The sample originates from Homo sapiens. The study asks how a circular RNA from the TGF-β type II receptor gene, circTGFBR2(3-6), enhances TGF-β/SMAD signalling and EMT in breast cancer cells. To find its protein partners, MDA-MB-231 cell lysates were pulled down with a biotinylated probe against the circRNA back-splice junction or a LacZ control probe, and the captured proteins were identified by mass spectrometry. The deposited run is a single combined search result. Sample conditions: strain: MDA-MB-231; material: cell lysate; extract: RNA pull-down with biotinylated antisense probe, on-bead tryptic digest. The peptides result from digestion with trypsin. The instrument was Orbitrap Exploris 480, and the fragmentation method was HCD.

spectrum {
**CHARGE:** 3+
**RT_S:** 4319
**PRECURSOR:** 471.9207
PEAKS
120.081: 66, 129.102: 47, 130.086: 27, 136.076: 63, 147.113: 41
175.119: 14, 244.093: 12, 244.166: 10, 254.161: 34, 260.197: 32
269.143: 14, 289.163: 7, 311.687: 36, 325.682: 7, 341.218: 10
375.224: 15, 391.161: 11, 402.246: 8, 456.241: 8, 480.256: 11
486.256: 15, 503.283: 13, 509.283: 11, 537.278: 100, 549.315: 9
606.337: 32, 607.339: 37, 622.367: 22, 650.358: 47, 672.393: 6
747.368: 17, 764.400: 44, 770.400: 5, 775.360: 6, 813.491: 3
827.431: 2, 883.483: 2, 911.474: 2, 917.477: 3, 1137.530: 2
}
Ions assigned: y1 = 147.113; y2 = 260.197; y3 = 375.224; y4 = 503.283; b2 = 254.161; b4 = 480.256; b5 = 537.278; b5^2 = 269.143; b6 = 650.358; b6^2 = 325.682; b7 = 764.400; b8 = 911.474; b8^2 = 456.241; y1-H2O = 129.102; y1-NH3 = 130.086; y4-NH3 = 486.256; y8-NH3 = 917.477; b10-NH3 = 1137.530; a5 = 509.283; a6 = 622.367; a8 = 883.483; internal QD = 244.093; internal FQD = 391.161; immonium F = 120.081
Leading candidate: PRPEGLNFQDLK (confidence 99%)
Formula: C63H100N18O19
Calculated mass: 1412.7412 Da
Precursor mass error: -0.7 ppm
Cleavages seen: 9 of 11
Source protein: Replication protein A 32 kDa subunit (RPA2, P15927)
Location: 220-231
Protein's organism: Homo sapiens
Precursor neutral mass: 1412.740 Da
Cleavage: one end was not made by the enzyme